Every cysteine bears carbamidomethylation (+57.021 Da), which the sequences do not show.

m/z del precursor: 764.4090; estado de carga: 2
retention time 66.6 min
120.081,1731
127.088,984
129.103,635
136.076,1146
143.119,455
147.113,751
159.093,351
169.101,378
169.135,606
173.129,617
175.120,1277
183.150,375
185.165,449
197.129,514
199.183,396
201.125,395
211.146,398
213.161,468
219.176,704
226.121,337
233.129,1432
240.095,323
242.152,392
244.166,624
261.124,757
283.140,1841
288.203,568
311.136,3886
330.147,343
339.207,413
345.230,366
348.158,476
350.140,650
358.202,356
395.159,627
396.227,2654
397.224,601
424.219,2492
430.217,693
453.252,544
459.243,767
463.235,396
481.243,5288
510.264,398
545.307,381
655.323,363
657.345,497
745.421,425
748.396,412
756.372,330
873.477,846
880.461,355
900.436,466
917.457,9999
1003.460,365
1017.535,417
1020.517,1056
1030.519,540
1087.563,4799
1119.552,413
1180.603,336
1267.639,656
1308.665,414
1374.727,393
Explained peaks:
120.08,imm F
136.08,imm Y
175.12,y1
183.15,IP-CO internal
211.15,IP internal
233.13,PY-CO internal
240.10,b3-NH3
242.15,AIG internal
261.12,PY internal
311.14,b4-NH3
424.22,b5-NH3
481.24,b6-NH3
510.26,y4
657.35,y5
900.44,y7-NH3
917.46,y7
1030.52,y8
1087.56,y9
Proposed peptide: QGAAIGIPYFTAYR (fairly high)
Elemental formula: C72H106N18O19 | Calculated mass: 1526.7882 Da | Mass error: +10.0 ppm | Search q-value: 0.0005 | From protein: Quinone oxidoreductase (CRYZ, Q08257) | Residues: 125-138 | Species: Homo sapiens | Measured neutral mass: 1526.803 Da | Order not fixed by the main ion series: Q1-I5, P8-Y9, T11-Y13

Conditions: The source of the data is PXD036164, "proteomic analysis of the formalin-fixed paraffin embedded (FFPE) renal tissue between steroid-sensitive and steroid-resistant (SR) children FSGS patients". Sampled organism(s): Homo sapiens. Experimental condition: material: kidney biopsy, formalin-fixed paraffin-embedded; clinical group: focal segmental glomerulosclerosis (children). Digestion: trypsin. How were the spectra acquired? On Q Exactive HF, using HCD.